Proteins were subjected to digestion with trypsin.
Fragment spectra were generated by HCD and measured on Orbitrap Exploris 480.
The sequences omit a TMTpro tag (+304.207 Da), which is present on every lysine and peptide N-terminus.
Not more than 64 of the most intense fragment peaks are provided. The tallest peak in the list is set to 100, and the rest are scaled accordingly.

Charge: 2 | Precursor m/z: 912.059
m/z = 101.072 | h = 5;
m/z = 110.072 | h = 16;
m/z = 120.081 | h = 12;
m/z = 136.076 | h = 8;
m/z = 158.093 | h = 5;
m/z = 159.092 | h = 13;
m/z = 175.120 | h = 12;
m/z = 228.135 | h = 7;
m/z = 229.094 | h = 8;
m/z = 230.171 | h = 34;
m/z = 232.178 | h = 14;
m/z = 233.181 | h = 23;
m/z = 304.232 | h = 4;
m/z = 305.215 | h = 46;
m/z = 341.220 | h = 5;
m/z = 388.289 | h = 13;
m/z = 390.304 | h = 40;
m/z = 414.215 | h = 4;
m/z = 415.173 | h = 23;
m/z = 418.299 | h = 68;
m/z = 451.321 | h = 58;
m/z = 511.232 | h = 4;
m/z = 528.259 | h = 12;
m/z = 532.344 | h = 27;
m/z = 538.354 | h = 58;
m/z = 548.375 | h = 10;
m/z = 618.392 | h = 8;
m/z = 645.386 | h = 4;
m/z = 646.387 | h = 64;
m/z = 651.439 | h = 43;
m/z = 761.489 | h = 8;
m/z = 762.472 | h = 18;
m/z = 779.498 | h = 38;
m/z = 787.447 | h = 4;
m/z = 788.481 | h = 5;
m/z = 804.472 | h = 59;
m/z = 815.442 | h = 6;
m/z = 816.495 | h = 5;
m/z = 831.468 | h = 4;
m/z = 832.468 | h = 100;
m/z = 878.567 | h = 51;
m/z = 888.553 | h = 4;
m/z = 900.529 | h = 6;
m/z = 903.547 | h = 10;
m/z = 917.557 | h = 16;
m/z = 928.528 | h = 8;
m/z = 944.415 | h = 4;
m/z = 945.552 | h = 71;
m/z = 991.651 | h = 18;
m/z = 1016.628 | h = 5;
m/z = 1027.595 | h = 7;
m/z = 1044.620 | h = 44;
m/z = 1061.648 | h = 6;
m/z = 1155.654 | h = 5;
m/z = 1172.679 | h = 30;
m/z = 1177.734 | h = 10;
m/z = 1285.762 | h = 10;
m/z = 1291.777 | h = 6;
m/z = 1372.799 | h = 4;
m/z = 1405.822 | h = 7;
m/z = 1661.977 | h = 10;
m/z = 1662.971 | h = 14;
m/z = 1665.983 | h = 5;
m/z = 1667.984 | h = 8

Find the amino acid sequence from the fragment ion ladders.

Given a precursor m/z of 912.059 and a charge of 2+, the neutral mass equals 1822.103 Da.

y fragments, read from the C-terminus, starting with one water and one proton (19.018):
y1 451.321: +432.303 = K(+304.21)
y2 538.354: +87.033 = S
y3 651.439: +113.085 = L/I
y4 779.498: +128.059 = Q
y5 878.567: +99.069 = V
y6 991.651: +113.084 = L/I
y7 1177.734: +186.083 = W
y8 1291.777: +114.043 = N
y9 1405.822: +114.045 = N
Last y ion to MH+: 417.29 = L/I with the terminal +304.21

b ions in order from the N-terminus, measured from a proton (1.007):
b1 418.299: +417.292 = L/I with the terminal +304.21
b2 532.344: +114.045 = N
b3 646.387: +114.043 = N
b4 832.468: +186.081 = W
b5 945.552: +113.084 = L/I
b6 1044.620: +99.068 = V
b7 1172.679: +128.059 = Q
b8 1285.762: +113.083 = L/I
b9 1372.799: +87.037 = S
Step from the final b ion to the whole peptide (MH+ - H2O): 432.30 = K(+304.21)

The matched sequence, INNWIVQLSK, has a theoretical mass of 1822.096 Da. The masses do not tell L from I, so that choice is not read from the ladders.

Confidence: very high, 99%
Peak assignments: 832.47 is b4, 945.55 is b5, 418.30 is b1, 646.39 is b3, 804.47 is a4, 451.32 is y1, 538.35 is y2, 878.57 is y5, 305.22 is tag ion, 1044.62 is b6, 651.44 is y3, 390.30 is a1, 779.50 is y4, 1172.68 is b7, 532.34 is b2, 415.17 is internal-NNW, 991.65 is y6, 762.47 is y4-NH3, 917.56 is a5, 159.09 is imm. W, 528.26 is internal-NNWI, 1177.73 is y7, 1285.76 is b8, 903.55 is parent-NH3^2, 618.39 is a3, 229.09 is internal-NN, 928.53 is b5-NH3, 761.49 is y4-H2O, 228.14 is internal-VQ, 1405.82 is y9, 1027.60 is b6-NH3, 815.44 is b4-NH3, 1291.78 is y8, 1016.63 is a6, 1155.65 is b7-NH3, 341.22 is internal-IVQ, 101.07 is imm. Q, 1372.80 is b9, 414.22 is internal-NWI